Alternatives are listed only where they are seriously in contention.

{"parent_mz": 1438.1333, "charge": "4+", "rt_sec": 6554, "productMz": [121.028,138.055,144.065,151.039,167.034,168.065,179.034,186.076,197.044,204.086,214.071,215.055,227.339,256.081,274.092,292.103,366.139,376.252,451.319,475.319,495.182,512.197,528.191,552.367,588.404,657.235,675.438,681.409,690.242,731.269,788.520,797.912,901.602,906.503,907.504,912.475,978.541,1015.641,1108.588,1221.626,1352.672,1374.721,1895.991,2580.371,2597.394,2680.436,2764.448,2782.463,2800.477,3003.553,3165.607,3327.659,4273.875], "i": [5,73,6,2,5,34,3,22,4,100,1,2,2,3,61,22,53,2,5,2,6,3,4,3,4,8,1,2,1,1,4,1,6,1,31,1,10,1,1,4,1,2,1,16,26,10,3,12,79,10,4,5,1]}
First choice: (+304.21)-AVISLLNETMNEAPEETK(+304.21) with an N-glycan of about 3152 Da, composition not settled (90%)
Fragment matches:
138.055,oxonium HexNAc fragment
144.065,oxonium HexNAc fragment
168.065,oxonium HexNAc-2H2O
186.076,oxonium HexNAc-H2O
204.086,oxonium HexNAc
274.092,oxonium NeuAc-H2O
292.103,oxonium NeuAc
366.139,oxonium HexHexNAc
376.252,b1
451.319,y1
475.319,b2
528.191,oxonium Hex2HexNAc
552.367,y2
588.404,b3
657.235,oxonium HexHexNAcNeuAc
675.438,b4
681.409,y3
788.520,b5
901.602,b6
907.504,y5
978.541,y6
1015.641,b7
1221.626,y8
1352.672,y9
2597.394,Y0
2800.477,Y1
3003.553,Y2
3165.607,Y3
3327.659,Y4

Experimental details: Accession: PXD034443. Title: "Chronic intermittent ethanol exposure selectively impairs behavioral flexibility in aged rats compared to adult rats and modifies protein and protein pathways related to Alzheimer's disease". The sample originates from Rattus norvegicus. Sample details: material: hippocampus; time: aged (70 weeks old at start); tmt mix: ethanol gavage and water gavage rats; fraction: 17. Enzymatic digestion was performed using trypsin. Which instrument? Q Exactive HF.